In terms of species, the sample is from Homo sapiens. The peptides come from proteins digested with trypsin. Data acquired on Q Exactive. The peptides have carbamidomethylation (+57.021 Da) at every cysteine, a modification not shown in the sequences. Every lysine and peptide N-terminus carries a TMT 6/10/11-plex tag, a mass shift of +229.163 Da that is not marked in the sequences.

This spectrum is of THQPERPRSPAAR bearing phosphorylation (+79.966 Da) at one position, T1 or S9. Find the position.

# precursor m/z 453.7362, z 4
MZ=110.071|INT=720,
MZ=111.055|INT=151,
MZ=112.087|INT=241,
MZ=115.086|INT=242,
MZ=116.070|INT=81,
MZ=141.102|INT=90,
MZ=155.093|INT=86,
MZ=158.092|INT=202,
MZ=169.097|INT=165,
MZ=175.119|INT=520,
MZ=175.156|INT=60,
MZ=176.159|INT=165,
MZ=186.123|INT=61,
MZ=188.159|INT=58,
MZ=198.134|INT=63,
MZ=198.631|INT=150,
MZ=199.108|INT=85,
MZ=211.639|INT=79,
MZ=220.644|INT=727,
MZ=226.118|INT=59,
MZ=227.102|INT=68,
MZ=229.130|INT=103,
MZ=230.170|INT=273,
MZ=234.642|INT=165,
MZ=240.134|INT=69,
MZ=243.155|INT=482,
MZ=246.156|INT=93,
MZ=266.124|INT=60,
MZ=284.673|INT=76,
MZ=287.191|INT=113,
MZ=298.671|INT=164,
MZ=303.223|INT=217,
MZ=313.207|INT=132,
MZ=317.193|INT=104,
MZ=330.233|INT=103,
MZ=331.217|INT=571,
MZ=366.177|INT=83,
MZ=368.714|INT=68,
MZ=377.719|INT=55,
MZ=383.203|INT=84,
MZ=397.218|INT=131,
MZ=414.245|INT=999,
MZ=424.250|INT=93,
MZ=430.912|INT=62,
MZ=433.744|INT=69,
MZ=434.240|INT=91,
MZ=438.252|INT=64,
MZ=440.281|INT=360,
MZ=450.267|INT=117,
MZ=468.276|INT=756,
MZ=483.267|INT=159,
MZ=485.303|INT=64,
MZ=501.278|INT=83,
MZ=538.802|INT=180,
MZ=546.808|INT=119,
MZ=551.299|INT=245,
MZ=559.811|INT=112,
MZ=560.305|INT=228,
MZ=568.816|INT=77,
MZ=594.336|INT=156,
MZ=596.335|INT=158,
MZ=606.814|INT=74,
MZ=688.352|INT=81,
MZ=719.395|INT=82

THQPERPRS(ph)PAAR, modified at S9. Agreement with b2(2+) at 234.642, b1 at 331.217 and b2 at 468.276 is found for S9 but not for T1.

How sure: 0.99
Annotation:
110.071: immonium H
112.087: immonium R-17
141.102: internal PA-28
158.092: y1-17
169.097: internal PA
175.119: y1
199.108: internal PE-28
226.118: internal QP
227.102: internal PE
229.130: y2-17
230.170: whole tag
234.642: b2(2+)
240.134: internal PAA
246.156: y2
266.124: internal HQ
298.671: b3(2+)
303.223: a1
317.193: y3
331.217: b1
368.714: y7-98(2+)
383.203: internal PER
397.218: y4-17
414.245: y4
440.281: a2
450.267: b2-18
468.276: b2
483.267: y5-98
559.811: y10-98(2+)
596.335: b3